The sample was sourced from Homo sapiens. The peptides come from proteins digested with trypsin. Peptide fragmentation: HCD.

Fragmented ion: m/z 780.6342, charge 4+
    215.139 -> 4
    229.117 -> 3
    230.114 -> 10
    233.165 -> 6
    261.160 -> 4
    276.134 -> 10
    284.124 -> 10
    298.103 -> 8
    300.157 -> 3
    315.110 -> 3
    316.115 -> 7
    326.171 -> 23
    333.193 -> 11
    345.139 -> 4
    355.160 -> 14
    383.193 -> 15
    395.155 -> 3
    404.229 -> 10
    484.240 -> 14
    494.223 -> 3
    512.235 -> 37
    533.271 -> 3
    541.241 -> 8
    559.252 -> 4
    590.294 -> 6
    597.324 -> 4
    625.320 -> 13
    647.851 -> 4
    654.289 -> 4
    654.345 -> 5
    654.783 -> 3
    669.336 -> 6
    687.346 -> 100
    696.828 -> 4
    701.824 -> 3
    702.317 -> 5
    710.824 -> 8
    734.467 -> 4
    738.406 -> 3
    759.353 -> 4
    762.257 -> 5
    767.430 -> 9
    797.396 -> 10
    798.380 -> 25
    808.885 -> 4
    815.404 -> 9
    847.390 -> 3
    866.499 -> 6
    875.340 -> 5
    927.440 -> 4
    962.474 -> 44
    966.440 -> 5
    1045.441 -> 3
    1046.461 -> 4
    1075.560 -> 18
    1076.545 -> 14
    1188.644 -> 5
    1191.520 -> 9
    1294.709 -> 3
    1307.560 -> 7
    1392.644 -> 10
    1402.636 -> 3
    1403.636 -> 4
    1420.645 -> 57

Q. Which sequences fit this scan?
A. TQDGTAQGNRDYIPVEGELLFQPGEAWK
Confidence: very strong, 99%

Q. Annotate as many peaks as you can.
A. 229.12 [internal VE] | 230.11 [b2+] | 233.17 [internal LF-CO] | 261.16 [internal LF] | 276.13 [internal FQ] | 284.12 [internal PGE] | 298.10 [internal EGE-H2O] | 300.16 [internal GEL] | 316.12 [internal EGE] | 326.17 [internal PVE] | 333.19 [y2+] | 345.14 [b3+] | 355.16 [internal PGEA] | 383.19 [internal PVEG] | 404.23 [y3+] | 512.24 [internal PVEGE] | 533.27 [y4+] | 541.24 [internal PGEAW] | 590.29 [y5+] | 625.32 [internal PVEGEL] | 654.29 [b12++] | 669.34 [y6-H2O+] | 687.35 [y6+] | 701.82 [b13-H2O++] | 710.82 [b13++] | 759.35 [b14++] | 797.40 [y7-H2O+] | 798.38 [y7-NH3+] | 808.89 [b15++] | 815.40 [y7+] | 962.47 [y8+] | 966.44 [b18++] | 1075.56 [y9+] | 1188.64 [y10+] | 1307.56 [b12+] | 1392.64 [a13+] | 1402.64 [b13-H2O+] | 1403.64 [b13-H2O+ isotope] | 1420.65 [b13+]

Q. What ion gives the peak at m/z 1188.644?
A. m/z 1188.644, ion y10+, the last 10 residues (LLFQPGEAWK), charge 1+.